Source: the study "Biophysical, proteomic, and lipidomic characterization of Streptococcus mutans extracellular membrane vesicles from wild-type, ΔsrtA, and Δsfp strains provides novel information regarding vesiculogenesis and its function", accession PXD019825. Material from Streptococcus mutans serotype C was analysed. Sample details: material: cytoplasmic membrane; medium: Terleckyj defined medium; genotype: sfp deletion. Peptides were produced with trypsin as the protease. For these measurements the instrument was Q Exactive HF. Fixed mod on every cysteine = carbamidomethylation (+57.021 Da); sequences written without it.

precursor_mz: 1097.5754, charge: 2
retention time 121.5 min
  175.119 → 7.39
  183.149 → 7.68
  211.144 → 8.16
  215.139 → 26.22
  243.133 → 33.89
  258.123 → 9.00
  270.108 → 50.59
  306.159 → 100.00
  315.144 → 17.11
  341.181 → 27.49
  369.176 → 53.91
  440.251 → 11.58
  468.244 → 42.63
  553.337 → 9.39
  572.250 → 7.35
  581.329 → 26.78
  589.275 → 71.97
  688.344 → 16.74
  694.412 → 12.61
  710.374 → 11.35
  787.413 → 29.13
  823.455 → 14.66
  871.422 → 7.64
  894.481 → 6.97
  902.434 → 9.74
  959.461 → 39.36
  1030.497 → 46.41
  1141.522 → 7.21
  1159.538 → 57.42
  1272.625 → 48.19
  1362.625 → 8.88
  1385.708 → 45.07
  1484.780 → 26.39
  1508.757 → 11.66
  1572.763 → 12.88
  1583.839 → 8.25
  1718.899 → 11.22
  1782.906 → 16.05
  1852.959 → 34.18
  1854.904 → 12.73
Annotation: 175.119 = y1 +R; 306.159 = y2 +M; 589.275 = y5 +PAD; 688.344 = y6 +V; 787.413 = y7 +V; 902.434 = y8 +D; 959.461 = y9 +G; 1030.497 = y10 +A; 1159.538 = y11 +E; 1272.625 = y12 +L; 1385.708 = y13 +L; 1484.780 = y14 +V; 1583.839 = y15 +V; 1852.959 = y18 +PGD; 243.133 = b2 +EL; 710.374 = b7; 572.250 = y5-NH3; 1141.522 = y11-H2O; 215.139 = a2; 270.108 = int PGD; 369.176 = int VPGD; 468.244 = int PGDVV; 581.329 = int PGDVVL
Top hit: ELVPGDVVLLEAGDVVPADMR (confident, 99%)
Modifications: none | Matched intensity: 80% | Cleavages seen: 15 of 20 | Source protein: P-type Ca(2+) transporter (IGS65_004415, A0AAX1K4V7) | Position in protein: 140-160 | Taxon: Streptococcus mutans | Neutral mass: 2193.136 Da | Residues whose order the peaks leave open: E1-L2, P4-D6, P17-D19